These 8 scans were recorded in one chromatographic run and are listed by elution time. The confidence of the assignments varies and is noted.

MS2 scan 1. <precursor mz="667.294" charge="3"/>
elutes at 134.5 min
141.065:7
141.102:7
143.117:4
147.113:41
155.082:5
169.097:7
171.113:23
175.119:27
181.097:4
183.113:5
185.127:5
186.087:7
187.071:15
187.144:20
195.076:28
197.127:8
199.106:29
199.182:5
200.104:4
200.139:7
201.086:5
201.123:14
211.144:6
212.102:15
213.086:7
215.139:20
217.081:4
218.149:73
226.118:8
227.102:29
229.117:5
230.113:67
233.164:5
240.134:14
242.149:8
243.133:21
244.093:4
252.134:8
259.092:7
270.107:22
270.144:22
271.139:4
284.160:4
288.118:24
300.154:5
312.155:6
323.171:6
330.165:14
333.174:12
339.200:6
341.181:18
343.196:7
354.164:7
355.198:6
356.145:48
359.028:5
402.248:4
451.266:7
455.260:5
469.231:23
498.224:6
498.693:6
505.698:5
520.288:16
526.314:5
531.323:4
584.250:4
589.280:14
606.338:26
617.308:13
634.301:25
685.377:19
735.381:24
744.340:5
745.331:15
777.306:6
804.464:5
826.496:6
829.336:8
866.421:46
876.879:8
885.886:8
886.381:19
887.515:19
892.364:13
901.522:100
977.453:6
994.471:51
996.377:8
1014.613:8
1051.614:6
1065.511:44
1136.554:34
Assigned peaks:
218.149	y2
230.113	b2
147.113	y1
634.301	y6
745.331	y7-NH3
212.102	b2-H2O
201.123	y2-NH3
333.174	y3
876.879	y15-H2O(2+)
885.886	y15(2+)
996.377	b8
829.336	y14(2+)
213.086	b2-NH3
200.139	y2-H2O
343.196	b3
744.340	y7-H2O
Assignment: TQLEELEDELQATEDAK and a calcium ion in place of two protons (+37.947 Da), position not fixed by the fragments
Estimated confidence: 40%

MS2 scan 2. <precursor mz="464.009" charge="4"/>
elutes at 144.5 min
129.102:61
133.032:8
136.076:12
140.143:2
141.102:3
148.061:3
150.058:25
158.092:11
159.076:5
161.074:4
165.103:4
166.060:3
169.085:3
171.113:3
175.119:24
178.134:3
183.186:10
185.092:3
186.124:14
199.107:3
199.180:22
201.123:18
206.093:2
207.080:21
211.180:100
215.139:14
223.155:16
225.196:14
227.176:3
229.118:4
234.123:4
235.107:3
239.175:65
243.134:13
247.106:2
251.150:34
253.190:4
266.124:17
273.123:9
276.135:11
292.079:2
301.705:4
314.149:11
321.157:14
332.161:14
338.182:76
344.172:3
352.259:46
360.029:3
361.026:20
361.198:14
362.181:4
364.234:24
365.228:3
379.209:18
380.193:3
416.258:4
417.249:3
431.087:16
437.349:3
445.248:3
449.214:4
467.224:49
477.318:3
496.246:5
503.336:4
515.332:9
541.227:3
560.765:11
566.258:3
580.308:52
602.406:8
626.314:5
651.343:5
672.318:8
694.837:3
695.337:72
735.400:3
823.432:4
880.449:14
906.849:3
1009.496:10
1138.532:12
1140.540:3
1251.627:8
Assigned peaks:
211.180	a2
338.182	y2
695.337	y5
239.175	b2
580.308	y4
467.224	y3
352.259	b3
251.150	internal LH
175.119	y1
364.234	internal LLH
199.180	internal LL-CO
201.123	internal DL-CO
223.155	internal LH-CO
321.157	y2-NH3
186.124	internal GK
215.139	internal LE-CO
880.449	y7
243.134	internal LE
136.076	imm(Y)
1138.532	y9
560.765	y9-H2O(2+)
158.092	y1-NH3
1009.496	y8
602.406	b5
1251.627	y10
496.246	y8-H2O(2+)
626.314	y10(2+)
301.705	b5(2+)
449.214	y3-H2O
823.432	y6
362.181	internal HLE-H2O
229.118	internal DL
227.176	internal LL
694.837	y11(2+)
477.318	internal LLLH
380.193	internal HLE
Assignment: (+26)-VLLLHLEEGKDLEYR
Estimated confidence: 90%

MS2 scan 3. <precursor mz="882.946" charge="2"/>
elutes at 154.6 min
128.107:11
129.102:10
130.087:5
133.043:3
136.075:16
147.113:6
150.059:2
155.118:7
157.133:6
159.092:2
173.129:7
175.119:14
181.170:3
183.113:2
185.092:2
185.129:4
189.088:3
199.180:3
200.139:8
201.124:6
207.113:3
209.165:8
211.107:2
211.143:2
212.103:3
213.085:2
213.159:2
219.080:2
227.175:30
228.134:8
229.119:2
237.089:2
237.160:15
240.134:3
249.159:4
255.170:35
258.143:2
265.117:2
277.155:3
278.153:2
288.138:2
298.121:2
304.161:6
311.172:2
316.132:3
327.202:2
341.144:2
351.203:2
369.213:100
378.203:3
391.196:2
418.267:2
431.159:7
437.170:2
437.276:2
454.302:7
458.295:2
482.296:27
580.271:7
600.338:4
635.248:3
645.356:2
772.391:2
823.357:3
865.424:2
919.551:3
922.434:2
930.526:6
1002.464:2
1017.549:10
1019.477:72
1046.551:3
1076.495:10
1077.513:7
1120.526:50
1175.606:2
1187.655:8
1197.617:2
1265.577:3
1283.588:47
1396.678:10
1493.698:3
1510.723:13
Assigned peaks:
369.213	b3
1019.477	y8
1120.526	y9
1283.588	y10
255.170	b2
227.175	a2
482.296	b4
136.075	imm(Y)
237.160	b2-H2O
175.119	y1
1510.723	y12
1396.678	y11
200.139	internal LN-CO
228.134	internal LN
580.271	y4
454.302	a4
304.161	y2
249.159	internal LY-CO
1493.698	y12-NH3
1265.577	y10-H2O
277.155	internal LY
378.203	internal LYT
823.357	y6
265.117	internal YT
645.356	b5
391.196	internal NLY
351.203	b3-H2O
922.434	y7
311.172	internal PVN
Assignment: (ac)-VLNLYTPVNEFEER
Estimated confidence: 85%

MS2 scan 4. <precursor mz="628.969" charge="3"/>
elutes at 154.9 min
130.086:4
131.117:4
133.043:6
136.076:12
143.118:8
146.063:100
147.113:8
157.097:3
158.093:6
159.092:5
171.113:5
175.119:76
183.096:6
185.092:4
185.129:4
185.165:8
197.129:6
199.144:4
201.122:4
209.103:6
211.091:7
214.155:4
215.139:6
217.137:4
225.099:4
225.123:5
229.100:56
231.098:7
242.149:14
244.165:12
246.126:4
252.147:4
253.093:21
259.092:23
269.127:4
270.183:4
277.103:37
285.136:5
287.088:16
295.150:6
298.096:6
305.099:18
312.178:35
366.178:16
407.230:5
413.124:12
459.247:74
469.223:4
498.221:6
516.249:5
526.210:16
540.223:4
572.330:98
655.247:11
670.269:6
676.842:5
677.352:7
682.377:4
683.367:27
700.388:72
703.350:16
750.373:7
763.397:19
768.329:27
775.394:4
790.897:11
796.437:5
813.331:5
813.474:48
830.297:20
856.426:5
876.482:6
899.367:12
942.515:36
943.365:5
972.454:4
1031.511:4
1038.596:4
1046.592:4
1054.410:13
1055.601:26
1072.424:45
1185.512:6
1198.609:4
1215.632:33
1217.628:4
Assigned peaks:
146.063	a1
572.330	y4
175.119	y1
459.247	y3
700.388	y5
813.474	y6
1072.424	b8
277.103	a2
942.515	y7
312.178	y2
1215.632	y9
683.367	y5-NH3
1055.601	y8
253.093	internal DH
830.297	b6
305.099	b2
526.210	internal LDHC(cam)
366.178	internal LDH
287.088	b2-H2O
242.149	internal LQ
1054.410	b8-H2O
413.124	internal DHC(cam)
790.897	y12(2+)
295.150	y2-NH3
1185.512	b9
133.043	imm(C(cam))
298.096	internal HC(cam)
158.093	y1-NH3
670.269	b5
285.136	internal FH
516.249	internal C(cam)LEL
676.842	y10(2+)
856.426	y13(2+)
225.099	internal DH-CO
1198.609	y9-NH3
540.223	internal HC(cam)LE
214.155	internal LQ-CO
Assignment: (+26)-M(ox)MLDHC(cam)LELQLFHR
Estimated confidence: 80%
Other candidates: (+26)-MM(ox)LDHC(cam)LELQLFHR [10%]

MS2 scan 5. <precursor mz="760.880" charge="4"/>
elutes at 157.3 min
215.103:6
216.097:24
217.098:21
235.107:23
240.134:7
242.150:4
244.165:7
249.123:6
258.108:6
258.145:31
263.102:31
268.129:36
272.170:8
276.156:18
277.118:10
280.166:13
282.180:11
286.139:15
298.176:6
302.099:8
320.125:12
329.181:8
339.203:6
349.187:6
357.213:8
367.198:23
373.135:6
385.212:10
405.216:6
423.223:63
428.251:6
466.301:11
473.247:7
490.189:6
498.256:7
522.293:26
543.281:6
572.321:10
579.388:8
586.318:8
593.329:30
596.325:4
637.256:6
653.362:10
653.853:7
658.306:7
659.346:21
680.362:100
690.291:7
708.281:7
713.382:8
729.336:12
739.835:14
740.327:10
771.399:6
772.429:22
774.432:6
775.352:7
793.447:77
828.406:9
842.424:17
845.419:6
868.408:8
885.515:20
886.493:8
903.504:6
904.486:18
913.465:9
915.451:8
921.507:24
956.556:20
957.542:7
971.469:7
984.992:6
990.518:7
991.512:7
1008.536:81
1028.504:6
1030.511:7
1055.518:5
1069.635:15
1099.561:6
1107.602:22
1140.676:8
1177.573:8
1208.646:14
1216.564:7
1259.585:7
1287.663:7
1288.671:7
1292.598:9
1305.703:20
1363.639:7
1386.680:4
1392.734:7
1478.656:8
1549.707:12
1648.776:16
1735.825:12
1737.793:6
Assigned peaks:
680.362	y6
1008.536	y9
793.447	y7
423.223	y3
263.102	b2
258.145	y2-H2O
593.329	y5
522.293	y4
216.097	internal SQ
921.507	y8
235.107	a2
1107.602	y10
1305.703	y12
904.486	y8-NH3
276.156	y2
1648.776	b16
286.139	internal DAV
1208.646	y11
739.835	b14(2+)
280.166	internal PTV-H2O
1549.707	b15
1735.825	b17
320.125	b3
653.362	y12(2+)
277.118	internal FE
1292.598	b12
1177.573	b11
1478.656	b14
302.099	internal DAD
357.213	internal LDK
868.408	b17(2+)
329.181	internal SQL
775.352	b15(2+)
1288.671	y12-NH3
991.512	y9-NH3
990.518	y9-H2O
1363.639	b13
708.281	b7
1392.734	y13
637.256	b6
428.251	internal ALDK
258.108	internal ADA
373.135	internal DADA
298.176	internal PTV
249.123	internal FE-CO
405.216	y3-H2O
903.504	y8-H2O
490.189	b5-H2O
242.150	internal QL
596.325	y11-NH3(2+)
Assignment: FN(deam)GSTEALDKLDADAVSPTVSQLSAVFEK
Estimated confidence: 95%

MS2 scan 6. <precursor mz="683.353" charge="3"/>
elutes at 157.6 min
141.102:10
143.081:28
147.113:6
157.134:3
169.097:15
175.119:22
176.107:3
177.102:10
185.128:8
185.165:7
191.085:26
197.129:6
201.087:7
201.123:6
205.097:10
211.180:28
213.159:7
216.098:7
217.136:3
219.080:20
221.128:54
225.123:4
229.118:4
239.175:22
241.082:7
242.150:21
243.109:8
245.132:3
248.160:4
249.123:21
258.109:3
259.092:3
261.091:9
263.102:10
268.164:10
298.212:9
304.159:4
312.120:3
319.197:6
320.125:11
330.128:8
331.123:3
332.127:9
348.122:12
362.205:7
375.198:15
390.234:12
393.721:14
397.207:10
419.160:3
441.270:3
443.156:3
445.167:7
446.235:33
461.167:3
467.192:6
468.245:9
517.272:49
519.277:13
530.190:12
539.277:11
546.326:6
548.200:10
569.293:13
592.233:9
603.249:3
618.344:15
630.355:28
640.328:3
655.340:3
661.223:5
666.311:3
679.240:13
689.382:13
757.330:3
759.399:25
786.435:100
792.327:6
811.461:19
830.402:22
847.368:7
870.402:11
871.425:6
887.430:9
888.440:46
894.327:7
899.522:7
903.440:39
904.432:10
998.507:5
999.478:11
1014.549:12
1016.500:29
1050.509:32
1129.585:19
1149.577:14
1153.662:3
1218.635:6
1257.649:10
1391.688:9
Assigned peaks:
786.435	y8
211.180	a2
830.402	b7
239.175	b2
618.344	y6
393.721	y8(2+)
689.382	y7
519.277	y5
569.293	b5
1014.549	y10
390.234	y4
870.402	b8-NH3
320.125	internal GFD
397.207	internal DLPA
268.164	internal PAV
298.212	a3
887.430	b8
468.245	internal PAVEA
445.167	internal SQDN
899.522	y9
147.113	y1
1218.635	y12
319.197	y3
467.192	internal FGFD
248.160	y2
666.311	b6-NH3
331.123	internal SQD
Assignment: (+26)-LVSQDNFGFDLPAVEAATK
Estimated confidence: 85%

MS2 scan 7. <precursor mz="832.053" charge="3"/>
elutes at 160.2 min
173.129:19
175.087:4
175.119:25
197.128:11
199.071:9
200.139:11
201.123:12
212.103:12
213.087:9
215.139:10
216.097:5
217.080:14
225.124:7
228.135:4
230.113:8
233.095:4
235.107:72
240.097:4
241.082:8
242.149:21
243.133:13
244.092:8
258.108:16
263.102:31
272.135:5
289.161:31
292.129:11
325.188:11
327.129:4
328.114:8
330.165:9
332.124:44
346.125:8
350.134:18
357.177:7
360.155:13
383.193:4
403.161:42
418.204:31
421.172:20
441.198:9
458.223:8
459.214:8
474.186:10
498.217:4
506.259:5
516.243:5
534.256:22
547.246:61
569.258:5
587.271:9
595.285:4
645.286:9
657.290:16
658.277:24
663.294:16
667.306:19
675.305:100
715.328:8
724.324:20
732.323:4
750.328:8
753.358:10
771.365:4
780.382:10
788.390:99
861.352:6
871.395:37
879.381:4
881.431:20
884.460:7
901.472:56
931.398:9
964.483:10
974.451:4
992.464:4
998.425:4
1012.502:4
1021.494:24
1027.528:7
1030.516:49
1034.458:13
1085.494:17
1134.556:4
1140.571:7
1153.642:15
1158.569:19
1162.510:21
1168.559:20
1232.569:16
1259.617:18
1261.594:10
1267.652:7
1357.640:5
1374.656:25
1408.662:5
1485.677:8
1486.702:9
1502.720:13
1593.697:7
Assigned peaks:
675.305	y5
788.390	y6
235.107	a2
547.246	y4
901.472	y7
1030.516	y8
332.124	b3-H2O
403.161	b4-H2O
289.161	y2
263.102	b2
418.204	y3
175.119	y1
1374.656	y11
658.277	y5-NH3
534.256	b5
242.149	internal LQ
421.172	b4
1158.569	y9
1259.617	y10
350.134	b3
663.294	b6
258.108	internal QE
657.290	y5-H2O
217.080	internal ES
243.133	internal LE
1502.720	y12
212.103	internal TQ-H2O
215.139	internal LE-CO
474.186	internal DTQE
330.165	internal LES
199.071	internal ES-H2O
645.286	b6-H2O
458.223	internal SQ(deam)LQ
346.125	internal ESQ(deam)
750.328	b7
230.113	internal TQ
328.114	internal ESQ(deam)-H2O
1485.677	y12-NH3
244.092	internal QD
1140.571	y9-H2O
1593.697	b14
357.177	internal LQD
225.124	internal LE-H2O
506.259	a5
516.243	b5-H2O
272.135	y2-NH3
216.097	internal QD-CO
992.464	b9
771.365	y6-NH3
1012.502	y8-H2O
974.451	b9-H2O
240.097	internal QE-H2O
732.323	b7-H2O
Assignment: DFSALESQ(deam)LQDTQELLQEENR
Estimated confidence: 98%

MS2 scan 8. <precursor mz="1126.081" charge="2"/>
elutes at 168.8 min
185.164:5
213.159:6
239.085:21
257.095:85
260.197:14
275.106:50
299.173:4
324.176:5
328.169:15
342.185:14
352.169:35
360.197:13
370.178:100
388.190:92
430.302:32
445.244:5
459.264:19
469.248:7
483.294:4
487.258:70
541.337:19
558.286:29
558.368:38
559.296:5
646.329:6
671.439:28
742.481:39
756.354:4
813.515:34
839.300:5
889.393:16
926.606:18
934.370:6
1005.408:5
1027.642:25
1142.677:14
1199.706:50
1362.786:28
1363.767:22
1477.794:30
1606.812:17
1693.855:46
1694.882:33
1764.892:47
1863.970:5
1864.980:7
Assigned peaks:
370.178	b3-H2O
388.190	b3
257.095	b2-H2O
487.258	b4
1199.706	y12
275.106	b2
1764.892	y17
1693.855	y16
742.481	y7
558.368	y5
813.515	y8
430.302	y4
1477.794	y14
558.286	b5
1362.786	y13
671.439	y6
1027.642	y10
541.337	y5-NH3
459.264	a4
926.606	y9
1606.812	y15
889.393	b8
1142.677	y11
260.197	y2
360.197	a3
469.248	b4-H2O
1864.980	y18 isotope
213.159	internal LV
1863.970	y18
185.164	internal LV-CO
756.354	b7-H2O
299.173	internal IQG
Assignment: (+26)-M(ox)TLVASEDYGDTLAAIQGLLK
Estimated confidence: 85%

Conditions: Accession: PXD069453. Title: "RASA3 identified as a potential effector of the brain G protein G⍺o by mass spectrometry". The sample derives from Mus musculus. The sample: material: whole brain lysate immunoprecipitate; treatment: control IgG IP; extract: gel plug in-gel tryptic digest. Digest: trypsin. Spectra were acquired on Q Exactive Plus.